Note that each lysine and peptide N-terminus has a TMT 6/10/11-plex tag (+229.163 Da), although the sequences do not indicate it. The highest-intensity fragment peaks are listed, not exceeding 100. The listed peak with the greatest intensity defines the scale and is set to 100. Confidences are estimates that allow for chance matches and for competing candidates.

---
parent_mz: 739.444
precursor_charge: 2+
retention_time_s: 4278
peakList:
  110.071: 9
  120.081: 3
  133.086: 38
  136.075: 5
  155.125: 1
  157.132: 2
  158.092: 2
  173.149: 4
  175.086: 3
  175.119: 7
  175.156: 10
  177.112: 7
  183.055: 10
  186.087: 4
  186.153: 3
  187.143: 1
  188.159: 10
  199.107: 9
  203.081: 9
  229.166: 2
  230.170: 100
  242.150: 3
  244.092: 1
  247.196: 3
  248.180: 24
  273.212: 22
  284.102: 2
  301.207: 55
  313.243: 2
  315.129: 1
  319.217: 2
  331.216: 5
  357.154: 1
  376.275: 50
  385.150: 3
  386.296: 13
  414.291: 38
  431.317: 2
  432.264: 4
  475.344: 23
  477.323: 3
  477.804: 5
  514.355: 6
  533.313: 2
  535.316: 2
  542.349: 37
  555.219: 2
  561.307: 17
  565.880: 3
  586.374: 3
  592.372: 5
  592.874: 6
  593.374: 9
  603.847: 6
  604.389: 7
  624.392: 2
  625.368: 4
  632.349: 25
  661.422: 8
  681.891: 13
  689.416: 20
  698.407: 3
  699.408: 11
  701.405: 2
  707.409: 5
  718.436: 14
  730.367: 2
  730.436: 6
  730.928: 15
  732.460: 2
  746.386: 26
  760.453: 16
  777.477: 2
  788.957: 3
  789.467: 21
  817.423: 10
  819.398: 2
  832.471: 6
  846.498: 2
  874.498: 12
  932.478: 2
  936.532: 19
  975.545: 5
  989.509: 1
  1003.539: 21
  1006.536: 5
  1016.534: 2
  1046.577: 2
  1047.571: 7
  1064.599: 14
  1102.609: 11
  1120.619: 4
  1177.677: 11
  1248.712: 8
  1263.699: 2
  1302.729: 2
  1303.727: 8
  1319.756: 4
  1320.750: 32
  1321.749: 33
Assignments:
* 120.081 = imm F
* 158.092 = int(AN-CO)
* 186.087 = int(AN)
* 230.170 = cleaved tag
* 242.150 = int(IQ)
* 244.092 = int(NE)
* 273.212 = a(1)
* 301.207 = b(1)
* 315.129 = int(ANE)
* 376.275 = y(1)
* 386.296 = a(2)
* 414.291 = b(2)
* 475.344 = y(2)
* 514.355 = a(3)
* 542.349 = b(3)
* 586.374 = y(3)-H2O
* 604.389 = y(3)
* 661.422 = a(4)
* 689.416 = b(4)
* 701.405 = y(4)-NH3
* 730.436 = prec-H2O^2+
* 730.928 = prec-NH3^2+
* 732.460 = a(5)
* 760.453 = b(5)
* 789.467 = y(5)
* 846.498 = a(6)
* 874.498 = b(6)
* 936.532 = y(6)
* 975.545 = a(7)
* 1003.539 = b(7)
* 1046.577 = y(7)-H2O
* 1047.571 = y(7)-NH3
* 1064.599 = y(7)
* 1102.609 = b(8)
* 1177.677 = y(8)
Peptide matches:
1. AIQFANEVK - 99%
PTMs: only the fixed ones | Calculated mass: 1476.8706 Da | Share of listed intensity explained: 54% | Backbone bonds with an ion: 8 of 8 | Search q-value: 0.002 | Species: Plasmodium falciparum | Measured neutral mass: 1476.873 Da | Order not fixed by the main ion series: none

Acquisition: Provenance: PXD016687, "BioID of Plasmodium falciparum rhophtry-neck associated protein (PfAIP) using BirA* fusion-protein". The sample originates from Plasmodium falciparum. The sample: material: schizont-infected erythrocytes; genotype: PfAIP-2xFKBP-GFP with mCherry-FRB-BirA* ligase; extract: streptavidin enrichment of biotinylated proteins; method: TMT labelling, nanoLC-MS/MS Q Exactive Plus, positive DDA; mixed samples: rapalog-treated and untreated. The sample was digested using trypsin.